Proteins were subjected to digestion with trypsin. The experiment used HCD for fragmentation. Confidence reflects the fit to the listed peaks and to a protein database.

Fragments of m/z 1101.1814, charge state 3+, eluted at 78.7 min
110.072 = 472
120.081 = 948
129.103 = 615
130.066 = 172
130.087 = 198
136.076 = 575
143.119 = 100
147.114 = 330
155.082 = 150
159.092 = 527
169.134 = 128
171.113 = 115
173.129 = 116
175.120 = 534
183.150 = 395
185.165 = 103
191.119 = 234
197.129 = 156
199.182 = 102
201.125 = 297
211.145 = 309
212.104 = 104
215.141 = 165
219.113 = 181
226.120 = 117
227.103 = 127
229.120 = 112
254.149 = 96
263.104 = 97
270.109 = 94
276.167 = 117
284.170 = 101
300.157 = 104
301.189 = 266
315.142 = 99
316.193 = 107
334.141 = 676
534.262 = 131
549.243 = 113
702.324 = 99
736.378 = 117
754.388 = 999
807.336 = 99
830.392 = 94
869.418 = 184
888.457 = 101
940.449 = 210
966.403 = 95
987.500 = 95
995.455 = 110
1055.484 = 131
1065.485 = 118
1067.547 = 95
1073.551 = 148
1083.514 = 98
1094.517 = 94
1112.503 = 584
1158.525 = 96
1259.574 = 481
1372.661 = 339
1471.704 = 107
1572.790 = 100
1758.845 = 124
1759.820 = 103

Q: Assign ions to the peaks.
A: 110.07: imm. H; 120.08: imm. F; 129.10: y1-18; 130.09: y1-17; 136.08: imm. Y; 147.11: y1; 159.09: imm. W; 173.13: internal LS-28; 191.12: a2; 201.13: internal LS; 212.10: internal PN; 219.11: b2; 229.12: internal DL; 263.10: internal FD; 284.17: y2; 334.14: b3; 534.26: b5; 702.32: b6-18; 736.38: y7-18; 754.39: y7; 830.39: b7-18; 869.42: y8; 940.45: y9; 995.46: b8; 1055.48: y10; 1112.50: y11; 1158.53: b9; 1259.57: y12; 1372.66: y13; 1471.70: y14; 1572.79: y15; 1758.85: y17

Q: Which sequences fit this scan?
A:
- AFDLSWQFYGDNVGETVLFGDADPNSATHK: 90%

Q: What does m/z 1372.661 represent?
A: It is y13 at m/z 1372.661: the last 13 residues (LFGDADPNSATHK), charge 1+.